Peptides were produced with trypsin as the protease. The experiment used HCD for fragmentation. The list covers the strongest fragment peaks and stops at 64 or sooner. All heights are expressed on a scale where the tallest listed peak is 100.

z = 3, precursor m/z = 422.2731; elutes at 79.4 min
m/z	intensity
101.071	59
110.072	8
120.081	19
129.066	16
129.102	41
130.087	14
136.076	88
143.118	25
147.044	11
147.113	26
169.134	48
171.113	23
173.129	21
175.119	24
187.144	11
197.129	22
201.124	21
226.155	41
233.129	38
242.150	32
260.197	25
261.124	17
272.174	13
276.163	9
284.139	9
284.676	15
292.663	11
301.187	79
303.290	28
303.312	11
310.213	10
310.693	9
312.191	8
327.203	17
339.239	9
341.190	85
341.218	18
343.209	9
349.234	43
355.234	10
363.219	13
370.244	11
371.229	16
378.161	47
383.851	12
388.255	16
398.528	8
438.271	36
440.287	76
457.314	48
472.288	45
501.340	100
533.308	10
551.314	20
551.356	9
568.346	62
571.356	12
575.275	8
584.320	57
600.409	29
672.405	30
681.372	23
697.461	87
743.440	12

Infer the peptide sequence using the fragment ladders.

The precursor's neutral mass is 1263.797 Da, given m/z 422.2731 and charge 3+.

y ladder from the C-terminus, baseline water + proton = 19.018:
y1 147.113: +128.095 = K
y2 260.197: +113.084 = L/I
y3 388.255: +128.058 = Q
y4 501.340: +113.085 = L/I
y5 600.409: +99.069 = V
y6 697.461: +97.052 = P
Going from the last y ion to the whole peptide (MH+): 567.34 = a stretch that the mass alone does not identify

b series, reading in from the N-terminus, initial value a proton (1.007):
b2 226.155: +225.148 = maybe K + P; order not shown
b3 327.203: +101.048 = T
b4 440.287: +113.084 = L/I
b5 568.346: +128.059 = Q

The steps fix {225.148}TLQPVLQLK, where a mass stands for residues that they leave open. Leu and Ile weigh the same, so both are written L.

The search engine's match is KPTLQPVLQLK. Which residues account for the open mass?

225.148 Da is KP, whose residues add up to 225.148.
Calculated mass 1263.791 Da; observed 1263.797 Da.

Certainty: 0.99
Fragment assignments:
m/z 101.071: immonium Q
m/z 129.102: y1-H2O
m/z 130.087: y1-NH3
m/z 147.113: y1
m/z 226.155: b2
m/z 260.197: y2
m/z 276.163: b5-NH3^2
m/z 284.676: b5^2
m/z 310.213: internal PVL
m/z 312.191: internal PTL
m/z 327.203: b3
m/z 341.218: internal VLQ
m/z 349.234: y6^2
m/z 355.234: internal LQL
m/z 370.244: y3-H2O
m/z 371.229: y3-NH3
m/z 388.255: y3
m/z 438.271: internal LQPV
m/z 440.287: b4
m/z 501.340: y4
m/z 551.314: b5-NH3
m/z 551.356: internal PVLQL
m/z 568.346: b5
m/z 600.409: y5
m/z 697.461: y6